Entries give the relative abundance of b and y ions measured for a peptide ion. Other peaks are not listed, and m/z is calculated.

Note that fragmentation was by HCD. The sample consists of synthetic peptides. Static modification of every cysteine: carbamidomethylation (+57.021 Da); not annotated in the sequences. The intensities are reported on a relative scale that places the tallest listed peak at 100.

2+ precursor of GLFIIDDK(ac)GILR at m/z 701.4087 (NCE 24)
BEGIN PEAKS
171.1128 → 4 b2+
175.1190 → 7 y1+
288.2030 → 10 y2+
318.1812 → 61 b3+
401.2871 → 2 y3+
431.2653 → 37 b4+
458.3085 → 13 y4+
486.2797 → 8 y8++
542.8217 → 11 y9++
544.3494 → 11 b5+
616.3559 → 23 y10++
628.4141 → 8 y5+
659.3763 → 2 b6+
743.4410 → 14 y6+
774.4033 → 1 b7+
858.4680 → 73 y7+
944.5088 → 4 b8+
971.5520 → 100 y8+
1001.5302 → 2 b9+
1084.6361 → 29 y9+
1114.6143 → 3 b10+
1227.6984 → 2 b11+
1231.7045 → 7 y10+
END PEAKS

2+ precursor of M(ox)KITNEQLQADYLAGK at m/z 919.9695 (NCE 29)
BEGIN PEAKS
147.1128 → 12 y1+
204.1343 → 65 y2+
275.1714 → 80 y3+
276.1376 → 84 b2+
388.2554 → 32 y4+
389.2217 → 91 b3+
490.2694 → 17 b4+
551.3188 → 53 y5+
551.7817 → 5 b9++
587.3002 → 7 b10++
604.3123 → 11 b5+
644.8137 → 20 b11++
666.3457 → 29 y6+
726.3454 → 7 b12++
733.3549 → 17 b6+
737.3828 → 43 y7+
782.4043 → 3 y14++
846.4518 → 17 y15++
861.4135 → 16 b7+
865.4414 → 50 y8+
974.4976 → 18 b8+
978.5255 → 40 y9+
1102.5562 → 10 b9+
1106.5841 → 34 y10+
1173.5933 → 5 b10+
1235.6266 → 26 y11+
1288.6201 → 21 b11+
1349.6696 → 35 y12+
1450.7173 → 100 y13+
1451.6835 → 47 b12+
1563.8013 → 45 y14+
1564.7676 → 32 b13+
1635.8047 → 7 b14+
1692.8262 → 4 b15+
END PEAKS

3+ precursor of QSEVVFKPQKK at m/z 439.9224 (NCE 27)
BEGIN PEAKS
147.1128 → 15 y1+
216.0979 → 3 b2+
250.6632 → 8 y4++
275.2078 → 6 y2+
314.7107 → 9 y5++
345.1405 → 1 b3+
388.2449 → 45 y6++
403.2664 → 1 y3+
437.7791 → 100 y7++
444.2089 → 2 b4+
487.3133 → 43 y8++
500.3191 → 70 y4+
551.8346 → 16 y9++
586.3271 → 9 b10++
595.3506 → 20 y10++
628.4141 → 15 y5+
775.4825 → 17 y6+
874.5509 → 6 y7+
END PEAKS

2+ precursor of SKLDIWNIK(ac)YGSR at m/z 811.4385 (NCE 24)
BEGIN PEAKS
175.1190 → 5 y1+
216.1343 → 38 b2+
319.1725 → 16 y3+
329.2183 → 17 b3+
444.2453 → 34 b4+
482.2358 → 25 y4+
557.3293 → 38 b5+
652.3413 → 36 y5+
703.8750 → 5 y11++
743.4086 → 15 b6+
765.4254 → 16 y6+
767.9225 → 5 y12++
879.4683 → 51 y7+
970.5356 → 15 b8+
1065.5476 → 100 y8+
1140.6411 → 6 b9+
1178.6317 → 40 y9+
1293.6586 → 46 y10+
1303.7045 → 7 b10+
1406.7427 → 41 y11+
END PEAKS

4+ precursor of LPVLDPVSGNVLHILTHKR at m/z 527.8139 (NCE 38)
BEGIN PEAKS
175.1190 → 29 y1+
211.1441 → 18 b2+
303.2139 → 9 y2+
310.2125 → 27 b3+
440.2728 → 8 y3+
452.7774 → 31 y7++
509.3195 → 22 y8++
538.3235 → 73 b5+
541.3205 → 23 y4+
558.8536 → 6 y9++
615.8751 → 8 y10++
635.3763 → 25 b6+
644.3859 → 18 y11++
645.3789 → 4 b18+++
654.4045 → 54 y5+
687.9019 → 100 y12++
734.4447 → 7 b7+
737.4361 → 10 y13++
767.4886 → 46 y6+
785.9625 → 14 y14++
904.5475 → 60 y7+
1017.6316 → 28 y8+
1116.7001 → 3 y9+
END PEAKS

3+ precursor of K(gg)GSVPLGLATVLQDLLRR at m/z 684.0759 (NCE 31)
BEGIN PEAKS
175.1190 → 2 y1+
279.1977 → 2 y4++
300.1666 → 7 b2+
387.1987 → 6 b3+
486.2671 → 14 b4+
557.3882 → 1 y4+
592.8591 → 1 y10++
649.4012 → 2 y11++
677.9119 → 5 y12++
734.4539 → 2 y13++
782.9803 → 100 y14++
832.5145 → 14 y15++
876.0305 → 29 y16++
904.5413 → 26 y17++
END PEAKS

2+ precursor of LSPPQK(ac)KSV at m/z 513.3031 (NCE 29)
BEGIN PEAKS
201.1234 → 5 b2+
205.1183 → 2 y2+
364.7187 → 4 y6++
413.2451 → 100 y7++
456.7611 → 2 y8++
728.4301 → 7 y6+
825.4829 → 12 y7+
END PEAKS

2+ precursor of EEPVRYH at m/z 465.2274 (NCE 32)
BEGIN PEAKS
156.0768 → 27 y1+
259.0925 → 8 b2+
319.1401 → 5 y2+
336.1848 → 85 y5++
475.2412 → 16 y3+
574.3096 → 23 y4+
671.3624 → 100 y5+
774.3781 → 3 b6+
END PEAKS